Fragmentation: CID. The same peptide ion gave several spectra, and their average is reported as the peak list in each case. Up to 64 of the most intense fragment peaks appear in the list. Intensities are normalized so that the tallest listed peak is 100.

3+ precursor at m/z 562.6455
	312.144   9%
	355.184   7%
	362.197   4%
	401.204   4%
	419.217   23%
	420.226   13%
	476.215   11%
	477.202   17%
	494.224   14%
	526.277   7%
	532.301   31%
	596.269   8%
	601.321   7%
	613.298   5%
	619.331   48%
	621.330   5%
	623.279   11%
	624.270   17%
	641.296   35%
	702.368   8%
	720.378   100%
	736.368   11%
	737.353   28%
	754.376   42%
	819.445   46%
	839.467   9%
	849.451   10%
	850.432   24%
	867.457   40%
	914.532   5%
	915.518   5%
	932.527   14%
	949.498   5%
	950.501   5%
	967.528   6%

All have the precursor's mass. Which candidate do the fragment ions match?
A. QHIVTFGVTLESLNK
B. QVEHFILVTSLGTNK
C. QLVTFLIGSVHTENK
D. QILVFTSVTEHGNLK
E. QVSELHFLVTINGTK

Answer: B (QVEHFILVTSLGTNK). A count of matched b and y ions gives 0 for A, 11 for B, 0 for C, 0 for D and 2 for E.

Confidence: 99%
Assigned peaks: 312.14 (b5-H2O++), 362.20 (y3), 401.20 (y4-H2O), 419.22 (y4), 420.23 (y4 13C), 476.22 (b4-H2O), 477.20 (b4-NH3), 494.22 (b4), 532.30 (y5), 601.32 (y6-H2O), 613.30 (a5), 619.33 (y6), 623.28 (b5-H2O), 624.27 (b5-NH3), 641.30 (b5), 702.37 (y7-H2O), 720.38 (y7), 736.37 (b6-H2O), 737.35 (b6-NH3), 754.38 (b6), 819.45 (y8), 839.47 (a7), 849.45 (b7-H2O), 850.43 (b7-NH3), 867.46 (b7), 932.53 (y9), 949.50 (b8-NH3), 950.50 (b8-NH3 13C)